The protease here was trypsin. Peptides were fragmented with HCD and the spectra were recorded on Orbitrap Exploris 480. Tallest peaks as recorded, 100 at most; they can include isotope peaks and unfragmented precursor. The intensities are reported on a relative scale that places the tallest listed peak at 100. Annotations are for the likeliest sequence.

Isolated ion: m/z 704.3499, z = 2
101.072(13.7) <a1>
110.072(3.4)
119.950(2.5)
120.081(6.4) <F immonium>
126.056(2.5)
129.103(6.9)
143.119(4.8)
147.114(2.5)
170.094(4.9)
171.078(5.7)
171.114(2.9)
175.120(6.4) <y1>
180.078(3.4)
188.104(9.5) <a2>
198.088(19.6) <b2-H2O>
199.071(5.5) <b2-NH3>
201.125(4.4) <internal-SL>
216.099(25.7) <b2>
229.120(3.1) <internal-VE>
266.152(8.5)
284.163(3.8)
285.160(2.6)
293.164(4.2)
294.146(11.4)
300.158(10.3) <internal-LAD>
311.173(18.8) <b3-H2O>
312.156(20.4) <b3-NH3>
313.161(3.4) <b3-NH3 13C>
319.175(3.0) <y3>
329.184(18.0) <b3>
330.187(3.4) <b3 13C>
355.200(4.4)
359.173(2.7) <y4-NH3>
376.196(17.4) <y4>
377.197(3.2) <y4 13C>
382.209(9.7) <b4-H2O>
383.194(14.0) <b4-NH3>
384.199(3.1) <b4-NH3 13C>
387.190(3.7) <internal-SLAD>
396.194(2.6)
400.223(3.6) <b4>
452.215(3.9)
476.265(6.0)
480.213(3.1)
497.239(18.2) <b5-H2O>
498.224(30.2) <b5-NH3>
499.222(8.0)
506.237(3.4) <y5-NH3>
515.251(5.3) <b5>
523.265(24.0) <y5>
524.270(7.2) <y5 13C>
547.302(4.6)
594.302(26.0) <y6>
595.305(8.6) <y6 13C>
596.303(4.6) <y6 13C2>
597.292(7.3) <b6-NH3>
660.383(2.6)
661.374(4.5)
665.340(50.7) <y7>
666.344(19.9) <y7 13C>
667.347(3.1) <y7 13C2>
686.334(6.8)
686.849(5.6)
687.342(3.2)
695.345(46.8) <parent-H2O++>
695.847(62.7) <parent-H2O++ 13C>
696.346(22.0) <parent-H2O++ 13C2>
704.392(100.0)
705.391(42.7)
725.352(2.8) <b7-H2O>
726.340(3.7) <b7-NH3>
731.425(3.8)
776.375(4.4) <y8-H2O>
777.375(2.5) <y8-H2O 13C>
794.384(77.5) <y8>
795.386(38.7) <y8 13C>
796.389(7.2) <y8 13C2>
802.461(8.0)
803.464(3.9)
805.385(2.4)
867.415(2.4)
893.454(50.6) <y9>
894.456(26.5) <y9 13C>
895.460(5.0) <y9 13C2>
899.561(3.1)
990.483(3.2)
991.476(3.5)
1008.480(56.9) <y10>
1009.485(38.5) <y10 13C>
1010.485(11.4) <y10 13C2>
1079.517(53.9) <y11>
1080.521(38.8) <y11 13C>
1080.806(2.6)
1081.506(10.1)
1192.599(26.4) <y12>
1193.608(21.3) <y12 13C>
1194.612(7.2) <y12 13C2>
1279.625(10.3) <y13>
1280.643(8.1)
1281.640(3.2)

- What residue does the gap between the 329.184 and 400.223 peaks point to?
  A difference of 71.039 is observed; it matches alanine (A), residue mass 71.037.

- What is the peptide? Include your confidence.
    QSLADVEAAFGGSR [99%]
Another precursor seems to contribute: FTEEVAALPGFAR [z=2] - y5 547.302, y6 660.383, y7 731.425, y8 802.461